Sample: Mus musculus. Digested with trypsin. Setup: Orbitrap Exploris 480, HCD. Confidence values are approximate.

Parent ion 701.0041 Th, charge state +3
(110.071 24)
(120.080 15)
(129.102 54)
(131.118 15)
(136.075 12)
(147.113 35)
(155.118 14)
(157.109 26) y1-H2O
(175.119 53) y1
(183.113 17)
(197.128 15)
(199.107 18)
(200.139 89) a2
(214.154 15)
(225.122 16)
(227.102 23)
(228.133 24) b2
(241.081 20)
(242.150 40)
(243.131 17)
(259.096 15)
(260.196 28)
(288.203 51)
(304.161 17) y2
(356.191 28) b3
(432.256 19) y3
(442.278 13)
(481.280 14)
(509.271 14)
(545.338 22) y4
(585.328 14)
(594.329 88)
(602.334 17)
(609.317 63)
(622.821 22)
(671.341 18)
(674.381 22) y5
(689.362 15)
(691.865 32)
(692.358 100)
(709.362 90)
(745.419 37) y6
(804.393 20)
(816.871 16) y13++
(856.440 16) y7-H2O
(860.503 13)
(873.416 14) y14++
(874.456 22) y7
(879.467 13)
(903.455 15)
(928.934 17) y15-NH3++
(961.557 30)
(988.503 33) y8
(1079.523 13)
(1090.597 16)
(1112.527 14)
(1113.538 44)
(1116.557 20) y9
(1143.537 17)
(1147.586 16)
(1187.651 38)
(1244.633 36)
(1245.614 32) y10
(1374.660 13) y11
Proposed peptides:
1. NLQLEEEEQNEAELKER 99%
Mods: none; Molecular formula: C86H141N25O36; Calculated mass: 2099.9971 Da; Cleavages seen: 14 of 16; Observed mass: 2099.990 Da; Order not shown by the fragments: N1-L2